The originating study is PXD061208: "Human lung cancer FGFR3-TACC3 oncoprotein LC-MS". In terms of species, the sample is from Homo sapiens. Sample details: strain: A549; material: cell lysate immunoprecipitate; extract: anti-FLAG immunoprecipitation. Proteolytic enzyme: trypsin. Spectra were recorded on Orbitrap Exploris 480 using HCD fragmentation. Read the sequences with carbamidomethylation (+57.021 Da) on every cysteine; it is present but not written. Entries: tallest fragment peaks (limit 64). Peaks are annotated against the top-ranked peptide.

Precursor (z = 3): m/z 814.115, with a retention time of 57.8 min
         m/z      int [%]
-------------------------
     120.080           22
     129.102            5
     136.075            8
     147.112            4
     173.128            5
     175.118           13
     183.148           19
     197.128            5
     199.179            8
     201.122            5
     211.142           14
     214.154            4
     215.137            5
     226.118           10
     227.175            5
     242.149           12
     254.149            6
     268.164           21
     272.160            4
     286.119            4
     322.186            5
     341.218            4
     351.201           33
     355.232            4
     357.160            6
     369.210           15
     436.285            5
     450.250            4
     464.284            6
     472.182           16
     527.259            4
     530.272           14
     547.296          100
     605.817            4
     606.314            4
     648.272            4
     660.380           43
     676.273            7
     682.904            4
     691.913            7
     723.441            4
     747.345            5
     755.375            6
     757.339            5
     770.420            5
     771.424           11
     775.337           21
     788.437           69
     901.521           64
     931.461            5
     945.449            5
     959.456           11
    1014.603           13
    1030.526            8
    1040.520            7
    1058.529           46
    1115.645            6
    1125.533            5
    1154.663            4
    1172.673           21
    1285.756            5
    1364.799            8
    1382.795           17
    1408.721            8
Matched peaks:
175.118: y(1) +R
322.186: y(2) +F
547.296: y(4) +PQ
660.380: y(5) +L
788.437: y(6) +Q
901.521: y(7) +L
1014.603: y(8) +L
1115.645: y(9) +T
1172.673: y(10) +G
1285.756: y(11) +L
1382.795: y(12) +P
691.913: y(12)++
755.375: b(8)
959.456: b(10) +GF
1058.529: b(11) +V
530.272: y(4)-NH3
1154.663: y(10)-H2O
1364.799: y(12)-H2O
682.904: y(12)-H2O++
1040.520: b(11)-H2O
1408.721: b(15)-H2O
931.461: a(10)
183.148: int(LP-CO)
197.128: int(VP)
199.179: int(LL-CO)
211.142: int(LP)
214.154: int(LQ-CO)
215.137: int(TL)
226.118: int(PQ)
227.175: int(LL)
242.149: int(LQ)
254.149: int(LGT-H2O)
268.164: int(GLP)
272.160: int(LGT)
286.119: int(PMG)
355.232: int(LLQ)
357.160: int(PMGA)
369.210: int(PLGT)
472.182: int(PMGAD)
120.080: F immonium
Assignment: LGLPMGADGFVPLGTLLQLPQFR [98%]
Chemical formula: C114H182N28O29S; Calculated monoisotopic mass: 2439.3348 Da; Bond coverage: 13 of 22; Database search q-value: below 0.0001; Protein: tRNA 2'-phosphotransferase 1 (TRPT1, Q86TN4); Position in protein: 46-68; Measured neutral mass: 2439.323 Da; Residues whose order the peaks leave open: L1-D8, G9-F10, P20-Q21